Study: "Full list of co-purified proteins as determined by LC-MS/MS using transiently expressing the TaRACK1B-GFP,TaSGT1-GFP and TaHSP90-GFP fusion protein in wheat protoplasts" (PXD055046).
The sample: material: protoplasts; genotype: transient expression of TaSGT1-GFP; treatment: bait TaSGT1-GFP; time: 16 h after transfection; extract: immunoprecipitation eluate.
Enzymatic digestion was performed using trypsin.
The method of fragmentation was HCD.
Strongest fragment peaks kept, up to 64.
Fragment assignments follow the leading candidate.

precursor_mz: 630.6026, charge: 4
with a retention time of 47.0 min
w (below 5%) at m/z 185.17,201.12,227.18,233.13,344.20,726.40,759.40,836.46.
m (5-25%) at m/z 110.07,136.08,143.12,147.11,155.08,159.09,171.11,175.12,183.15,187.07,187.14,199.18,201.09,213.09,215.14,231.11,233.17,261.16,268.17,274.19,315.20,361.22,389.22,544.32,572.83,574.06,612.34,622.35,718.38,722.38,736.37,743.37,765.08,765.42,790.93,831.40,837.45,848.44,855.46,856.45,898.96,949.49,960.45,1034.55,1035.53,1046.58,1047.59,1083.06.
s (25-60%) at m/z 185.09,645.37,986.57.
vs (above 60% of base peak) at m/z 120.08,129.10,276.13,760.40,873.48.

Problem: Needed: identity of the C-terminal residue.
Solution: It is arginine (R).

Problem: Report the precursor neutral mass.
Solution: By the relation M = (m/z − 1.00728) × 4, M is 2518.381 Da.

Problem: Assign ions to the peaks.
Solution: 110.07 (imm. H), 175.12 (y1), 199.18 (a2), 227.18 (b2), 574.06 (y20++++), 612.34 (y10++), 718.38 (y6), 722.38 (y19+++), 726.40 (y12++), 765.08 (y20+++), 765.42 (y20+++ isotope), 790.93 (y13++), 848.44 (y14++), 898.96 (y15++), 949.49 (y16++), 1034.55 (y18++), 1083.06 (y19++)

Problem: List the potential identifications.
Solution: IIKPGITTDEIDRVIHEETIAR
Posterior probability: 99%